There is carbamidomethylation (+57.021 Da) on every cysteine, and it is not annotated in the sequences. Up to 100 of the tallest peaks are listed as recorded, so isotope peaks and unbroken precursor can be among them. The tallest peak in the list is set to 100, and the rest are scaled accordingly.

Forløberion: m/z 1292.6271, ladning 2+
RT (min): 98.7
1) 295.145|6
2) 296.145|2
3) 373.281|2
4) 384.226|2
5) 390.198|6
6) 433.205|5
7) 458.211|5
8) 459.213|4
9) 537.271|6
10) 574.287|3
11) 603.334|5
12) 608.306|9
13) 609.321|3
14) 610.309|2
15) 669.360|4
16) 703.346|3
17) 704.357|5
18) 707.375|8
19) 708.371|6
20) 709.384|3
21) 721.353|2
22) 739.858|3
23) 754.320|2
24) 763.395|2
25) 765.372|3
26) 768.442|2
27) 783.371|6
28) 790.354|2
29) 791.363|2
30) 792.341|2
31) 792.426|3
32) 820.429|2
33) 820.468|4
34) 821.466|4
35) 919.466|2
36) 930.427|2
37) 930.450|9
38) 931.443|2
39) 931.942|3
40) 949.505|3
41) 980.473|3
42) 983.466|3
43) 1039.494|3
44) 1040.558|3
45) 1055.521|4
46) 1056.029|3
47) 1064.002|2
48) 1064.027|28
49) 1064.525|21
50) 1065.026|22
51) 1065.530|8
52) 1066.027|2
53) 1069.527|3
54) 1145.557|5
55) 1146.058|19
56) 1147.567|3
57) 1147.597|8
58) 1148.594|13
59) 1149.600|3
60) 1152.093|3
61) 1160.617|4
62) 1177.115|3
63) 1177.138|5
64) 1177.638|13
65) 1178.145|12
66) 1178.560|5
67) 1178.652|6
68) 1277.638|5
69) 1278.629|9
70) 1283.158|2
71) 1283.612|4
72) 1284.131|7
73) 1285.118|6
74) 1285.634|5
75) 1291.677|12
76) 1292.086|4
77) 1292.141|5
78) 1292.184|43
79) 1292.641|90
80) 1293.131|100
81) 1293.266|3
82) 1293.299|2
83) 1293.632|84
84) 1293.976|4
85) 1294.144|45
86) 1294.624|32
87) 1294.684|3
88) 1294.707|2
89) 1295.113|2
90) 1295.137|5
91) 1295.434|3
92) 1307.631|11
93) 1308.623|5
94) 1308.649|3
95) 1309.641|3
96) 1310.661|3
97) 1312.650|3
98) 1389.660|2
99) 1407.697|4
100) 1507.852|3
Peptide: FFYPLDFTFVCPTELVAFNEK
P(correct): 99%
PTMs: only the fixed ones | Formula: C126H174N24O33S | Theoretical neutral mass: 2583.2396 Da | Precursor mass error: +0.0 ppm | Intensity explained: 24% | Bonds covered: 13 of 20 | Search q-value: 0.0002 | Observed mass: 2583.240 Da | Termini: one end was not made by the enzyme | Stretches of unproven order: P4-D6, T8-F9, P12-T13, N19-K21
Ion assignments: b2 295.145; y3 390.198; b3 458.211; y4 537.271; internal PLDFT 574.287; y5 608.306; y6 707.375; internal PLDFTF 721.353; b6-H2O 765.372; b6 783.371; y7 820.468; y7 iso1 821.466; b7 930.450; y8 949.505; y18-NH3++ 1055.521; y18-NH3++ iso1 1056.029; y18++ 1064.027; y18++ iso1 1064.525; y18++ iso2 1065.026; y18++ iso3 1065.530; y19++ 1145.557; y10 1147.597; b9 1178.560; b10 1277.638; precursor-H2O++ 1283.612; precursor-NH3++ 1284.131; y11 1307.631; y11 iso1 1308.623; y12-NH3 1389.660

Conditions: The sample was prepared from Adineta vaga. Experimental condition: material: whole animal soluble protein extract. Proteins were digested with trypsin. Note that the instrument was timsTOF Pro.